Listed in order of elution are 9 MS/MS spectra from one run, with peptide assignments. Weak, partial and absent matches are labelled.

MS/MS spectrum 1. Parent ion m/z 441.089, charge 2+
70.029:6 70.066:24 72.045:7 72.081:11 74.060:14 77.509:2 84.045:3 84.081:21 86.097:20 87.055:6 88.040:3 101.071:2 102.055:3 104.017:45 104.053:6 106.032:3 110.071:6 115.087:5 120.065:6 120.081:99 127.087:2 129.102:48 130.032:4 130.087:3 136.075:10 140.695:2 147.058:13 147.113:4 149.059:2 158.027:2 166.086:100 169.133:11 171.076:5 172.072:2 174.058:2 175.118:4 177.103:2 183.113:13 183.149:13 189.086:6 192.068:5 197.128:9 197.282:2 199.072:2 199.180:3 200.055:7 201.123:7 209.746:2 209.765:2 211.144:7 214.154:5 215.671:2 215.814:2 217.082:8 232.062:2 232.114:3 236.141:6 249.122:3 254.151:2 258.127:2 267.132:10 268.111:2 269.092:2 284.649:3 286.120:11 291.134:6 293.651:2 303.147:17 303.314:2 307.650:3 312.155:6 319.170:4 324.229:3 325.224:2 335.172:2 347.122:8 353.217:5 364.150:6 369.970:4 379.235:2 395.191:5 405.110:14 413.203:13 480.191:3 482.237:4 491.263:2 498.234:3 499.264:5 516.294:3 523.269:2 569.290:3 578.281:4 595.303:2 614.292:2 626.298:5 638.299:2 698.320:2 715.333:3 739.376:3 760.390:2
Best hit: none found

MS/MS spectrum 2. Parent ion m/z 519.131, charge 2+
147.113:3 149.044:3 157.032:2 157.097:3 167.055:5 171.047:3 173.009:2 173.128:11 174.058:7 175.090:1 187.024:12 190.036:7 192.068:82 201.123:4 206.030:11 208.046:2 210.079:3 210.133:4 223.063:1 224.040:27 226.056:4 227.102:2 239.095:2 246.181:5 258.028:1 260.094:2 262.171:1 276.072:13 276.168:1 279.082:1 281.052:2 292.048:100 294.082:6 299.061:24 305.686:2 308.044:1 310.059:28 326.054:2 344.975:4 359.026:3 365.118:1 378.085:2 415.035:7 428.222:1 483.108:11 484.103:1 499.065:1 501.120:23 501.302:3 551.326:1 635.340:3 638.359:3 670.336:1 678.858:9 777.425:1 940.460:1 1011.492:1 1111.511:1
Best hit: unknown

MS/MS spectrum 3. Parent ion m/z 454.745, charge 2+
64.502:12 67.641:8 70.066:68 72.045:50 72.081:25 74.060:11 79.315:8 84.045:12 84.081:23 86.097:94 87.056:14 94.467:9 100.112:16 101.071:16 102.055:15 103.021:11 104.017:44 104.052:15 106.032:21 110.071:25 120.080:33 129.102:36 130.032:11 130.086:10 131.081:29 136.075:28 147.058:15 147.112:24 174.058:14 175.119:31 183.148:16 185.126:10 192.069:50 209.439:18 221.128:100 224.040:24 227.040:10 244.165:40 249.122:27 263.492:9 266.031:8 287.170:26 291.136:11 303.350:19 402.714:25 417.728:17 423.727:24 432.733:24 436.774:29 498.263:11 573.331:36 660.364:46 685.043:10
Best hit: no peptide assigned

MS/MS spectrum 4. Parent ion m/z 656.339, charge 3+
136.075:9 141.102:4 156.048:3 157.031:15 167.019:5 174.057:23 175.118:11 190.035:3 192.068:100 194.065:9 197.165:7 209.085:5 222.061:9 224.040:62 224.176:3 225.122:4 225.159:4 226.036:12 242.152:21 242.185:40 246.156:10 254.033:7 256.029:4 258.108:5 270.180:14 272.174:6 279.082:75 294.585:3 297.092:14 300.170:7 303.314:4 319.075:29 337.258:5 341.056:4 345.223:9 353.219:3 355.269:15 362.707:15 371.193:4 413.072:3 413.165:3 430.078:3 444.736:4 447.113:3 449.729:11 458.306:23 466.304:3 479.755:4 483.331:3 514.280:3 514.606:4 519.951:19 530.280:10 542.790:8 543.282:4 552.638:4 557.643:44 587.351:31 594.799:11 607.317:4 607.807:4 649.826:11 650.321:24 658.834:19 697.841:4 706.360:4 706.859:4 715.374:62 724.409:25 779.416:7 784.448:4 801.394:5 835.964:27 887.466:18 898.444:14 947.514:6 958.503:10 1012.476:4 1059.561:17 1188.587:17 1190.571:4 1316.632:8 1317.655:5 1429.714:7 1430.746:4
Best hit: KQPKNQC(pam)PTDTVNPVAR 45%; anything else 55%
Identified fragments: y1 175.118 | y2 246.156 | y3 345.223 | b6(2+) 362.707 | b7(2+) 449.729 | b12-NH3(2+) 697.841 | b6 724.409

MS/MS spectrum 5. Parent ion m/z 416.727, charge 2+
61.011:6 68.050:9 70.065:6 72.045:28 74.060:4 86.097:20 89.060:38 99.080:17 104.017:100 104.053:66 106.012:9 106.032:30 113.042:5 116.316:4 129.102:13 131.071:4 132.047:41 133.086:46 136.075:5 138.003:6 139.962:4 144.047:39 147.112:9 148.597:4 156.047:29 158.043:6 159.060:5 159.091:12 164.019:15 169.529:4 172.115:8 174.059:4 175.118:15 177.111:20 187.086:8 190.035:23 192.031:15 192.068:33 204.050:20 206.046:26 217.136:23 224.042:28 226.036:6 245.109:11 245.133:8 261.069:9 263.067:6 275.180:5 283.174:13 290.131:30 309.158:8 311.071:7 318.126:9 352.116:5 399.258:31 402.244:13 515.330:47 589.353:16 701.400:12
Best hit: unassigned

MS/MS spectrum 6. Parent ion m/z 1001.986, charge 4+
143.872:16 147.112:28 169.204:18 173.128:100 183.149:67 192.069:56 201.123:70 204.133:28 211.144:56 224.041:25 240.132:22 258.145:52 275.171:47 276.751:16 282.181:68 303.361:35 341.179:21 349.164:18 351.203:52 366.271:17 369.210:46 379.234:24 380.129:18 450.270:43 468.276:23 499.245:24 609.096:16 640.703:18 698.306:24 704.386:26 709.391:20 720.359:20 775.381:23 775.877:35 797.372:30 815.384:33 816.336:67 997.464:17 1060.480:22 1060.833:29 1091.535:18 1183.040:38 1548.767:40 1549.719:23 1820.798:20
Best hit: not identified

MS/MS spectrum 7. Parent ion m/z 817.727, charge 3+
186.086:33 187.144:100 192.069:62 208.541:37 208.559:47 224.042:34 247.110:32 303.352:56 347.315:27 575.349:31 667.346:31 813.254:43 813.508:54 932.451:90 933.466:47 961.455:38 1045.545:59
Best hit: TLGEGEFGAVMEGQLNQDDSILK 60%; anything else 40%
Identified fragments: y3(2+) 187.144 | y5 575.349 | y8 932.451 | a10 933.466 | b10 961.455 | y9 1045.545

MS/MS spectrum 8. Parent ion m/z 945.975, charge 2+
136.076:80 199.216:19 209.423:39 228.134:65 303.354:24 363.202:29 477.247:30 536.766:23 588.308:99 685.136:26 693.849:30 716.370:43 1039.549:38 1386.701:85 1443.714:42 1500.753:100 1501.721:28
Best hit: not identified

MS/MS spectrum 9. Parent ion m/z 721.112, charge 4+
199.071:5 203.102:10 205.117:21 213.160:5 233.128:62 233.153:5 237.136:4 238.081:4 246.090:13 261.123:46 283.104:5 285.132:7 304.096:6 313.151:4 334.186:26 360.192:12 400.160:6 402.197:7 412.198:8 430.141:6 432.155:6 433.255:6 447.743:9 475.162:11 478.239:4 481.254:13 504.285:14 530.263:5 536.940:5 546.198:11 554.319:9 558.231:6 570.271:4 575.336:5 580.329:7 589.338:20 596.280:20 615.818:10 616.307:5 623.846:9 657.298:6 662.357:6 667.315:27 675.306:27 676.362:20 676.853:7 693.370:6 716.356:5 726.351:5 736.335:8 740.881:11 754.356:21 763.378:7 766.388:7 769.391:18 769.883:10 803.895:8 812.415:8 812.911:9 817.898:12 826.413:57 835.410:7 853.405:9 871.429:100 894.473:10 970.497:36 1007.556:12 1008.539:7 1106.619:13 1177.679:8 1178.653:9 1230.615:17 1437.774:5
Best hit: TTQANKHIIVAC(pam)EGNPYVPVHFDASV 99%
Formula: C128H197N35O39S
Identified fragments: b2 203.102 | y2 205.117 | internal IV 213.160 | internal PY-CO 233.128 | internal VH 237.136 | internal AC(pam) 246.090 | internal PY 261.123 | internal HF 285.132 | internal C(pam)E 304.096 | b3-H2O 313.151 | internal PVH 334.186 | internal PYV 360.192 | internal HFD 400.160 | b4 402.197 | internal AC(pam)EG 432.155 | internal VPVH 433.255 | b8(2+) 447.743 | internal C(pam)EGN 475.162 | internal PVHF 481.254 | b9(2+) 504.285 | b11-H2O(2+) 580.329 | b11(2+) 589.338 | internal PVHFD 596.280 | y11(2+) 615.818 | y6-H2O 657.298 | internal PVHFDA 667.315 | y6 675.306 | b12(2+) 676.362 | internal PYVPVH 693.370 | b13(2+) 740.881 | b7-H2O 763.378 | b14(2+) 769.391 | b15-NH3(2+) 817.898 | b15(2+) 826.413 | y8 871.429 | b8 894.473 | y9 970.497 | b9 1007.556 | b10 1106.619 | b11 1177.679 | y11 1230.615

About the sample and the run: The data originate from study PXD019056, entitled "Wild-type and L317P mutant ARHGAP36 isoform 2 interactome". The sample derives from Mus musculus. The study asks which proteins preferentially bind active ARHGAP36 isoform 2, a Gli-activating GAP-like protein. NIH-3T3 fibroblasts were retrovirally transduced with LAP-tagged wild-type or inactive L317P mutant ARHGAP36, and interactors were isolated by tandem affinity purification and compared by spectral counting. Recorded for this sample: strain: NIH-3T3; material: fibroblast cells; treatment: retroviral transduction of ARHGAP36-LAP; time: 24 hours after transduction; medium: DMEM with 10% calf serum; extract: LAP tandem affinity purification (anti-GFP and S-protein beads), on-bead digest. enzyme=trypsin.